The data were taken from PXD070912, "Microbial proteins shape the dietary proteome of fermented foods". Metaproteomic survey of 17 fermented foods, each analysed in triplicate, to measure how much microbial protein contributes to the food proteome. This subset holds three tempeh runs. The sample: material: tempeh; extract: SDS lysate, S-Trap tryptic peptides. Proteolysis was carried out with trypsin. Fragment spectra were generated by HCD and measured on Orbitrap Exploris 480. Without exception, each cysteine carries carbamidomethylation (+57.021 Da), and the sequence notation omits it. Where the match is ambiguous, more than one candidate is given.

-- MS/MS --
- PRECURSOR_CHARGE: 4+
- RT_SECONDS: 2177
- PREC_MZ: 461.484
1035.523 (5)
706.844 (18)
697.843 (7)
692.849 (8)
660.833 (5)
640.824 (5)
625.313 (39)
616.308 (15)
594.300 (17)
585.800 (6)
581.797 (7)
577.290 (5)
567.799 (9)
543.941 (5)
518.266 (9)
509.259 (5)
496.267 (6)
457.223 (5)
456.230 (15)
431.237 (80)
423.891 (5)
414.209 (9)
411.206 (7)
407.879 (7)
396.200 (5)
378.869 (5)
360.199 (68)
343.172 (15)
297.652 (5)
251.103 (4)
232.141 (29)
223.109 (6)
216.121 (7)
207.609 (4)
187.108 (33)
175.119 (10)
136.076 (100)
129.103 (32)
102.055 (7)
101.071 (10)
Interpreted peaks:
| m/z | ion |
|---|---|
| 136.076 | imm Y |
| 431.237 | y4 |
| 360.199 | y3 |
| 625.313 | b11²⁺ |
| 187.108 | a2 |
| 232.141 | y2 |
| 706.844 | b12²⁺ |
| 594.300 | y5 |
| 343.172 | y3-NH3 |
| 616.308 | b11-H2O²⁺ |
| 175.119 | y1 |
| 101.071 | imm Q |
| 414.209 | y4-NH3 |
| 697.843 | b12-H2O²⁺ |
| 216.121 | y4²⁺ |
| 102.055 | imm E |
| 581.797 | b10²⁺ |
| 223.109 | int. SY-CO |
| 297.652 | y5²⁺ |
| 457.223 | prec-NH3⁴⁺ |
| 207.609 | y4-NH3²⁺ |
| 251.103 | int. SY |
Best candidate: DVKERAKDYGSYAQGR (prob. 0.90)
Mods: none
Formula: C78H123N25O27
Theoretical neutral mass: 1841.9020 Da
Matched intensity: 78%
Backbone bonds with an ion: 6 of 15
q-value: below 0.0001
Precursor neutral mass: 1841.907 Da
Order not fixed by the main ion series: D1-G10